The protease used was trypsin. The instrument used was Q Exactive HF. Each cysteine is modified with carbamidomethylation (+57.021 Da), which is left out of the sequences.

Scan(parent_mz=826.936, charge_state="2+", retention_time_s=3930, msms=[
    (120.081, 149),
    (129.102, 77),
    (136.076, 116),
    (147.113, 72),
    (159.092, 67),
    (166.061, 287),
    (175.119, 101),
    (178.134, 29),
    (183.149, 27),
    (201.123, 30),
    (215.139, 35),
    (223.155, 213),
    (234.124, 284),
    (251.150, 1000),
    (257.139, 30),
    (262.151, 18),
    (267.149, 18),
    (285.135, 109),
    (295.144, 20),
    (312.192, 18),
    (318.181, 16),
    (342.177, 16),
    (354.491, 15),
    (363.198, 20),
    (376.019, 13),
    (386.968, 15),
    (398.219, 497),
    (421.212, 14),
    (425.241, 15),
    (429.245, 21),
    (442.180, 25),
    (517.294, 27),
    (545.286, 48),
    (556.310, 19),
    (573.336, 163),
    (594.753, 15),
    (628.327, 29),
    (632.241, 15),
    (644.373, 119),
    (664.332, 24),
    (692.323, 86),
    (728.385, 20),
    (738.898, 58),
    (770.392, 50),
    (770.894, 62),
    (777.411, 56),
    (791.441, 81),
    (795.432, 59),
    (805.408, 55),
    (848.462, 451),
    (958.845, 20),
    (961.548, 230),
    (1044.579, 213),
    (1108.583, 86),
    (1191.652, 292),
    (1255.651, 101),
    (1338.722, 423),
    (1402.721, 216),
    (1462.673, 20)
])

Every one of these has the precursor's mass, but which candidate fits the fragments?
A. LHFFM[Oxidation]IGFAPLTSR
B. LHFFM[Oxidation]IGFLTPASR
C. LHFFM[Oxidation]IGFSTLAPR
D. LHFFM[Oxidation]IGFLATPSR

Option A: LHFFM[Oxidation]IGFAPLTSR. Series b and y, matched ions: 18 for A, 16 for B, 15 for C and 16 for D.

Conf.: very strong, 99%
Annotated peaks:
120.081,immonium F
175.119,y1+
215.139,int(LT)
223.155,a2+
251.150,b2+
257.139,int(HF-CO)
262.151,y2+
267.149,int(FF-CO)
285.135,int(HF)
295.144,int(FF)
312.192,int(PLT)
318.181,int(IGF)
363.198,y3+
398.219,b3+
442.180,int(FFM[Oxidation])
517.294,a4+
545.286,b4+
556.310,y5-NH3+
573.336,y5+
628.327,y11++
644.373,y6+
664.332,a5+
692.323,b5+
770.392,y13++
770.894,y13++ isotope
777.411,a6+
791.441,y7+
805.408,b6+
848.462,y8+
961.548,y9+
1044.579,y10-CH4SO+
1108.583,y10+
1191.652,y11-CH4SO+
1255.651,y11+
1338.722,y12-CH4SO+
1402.721,y12+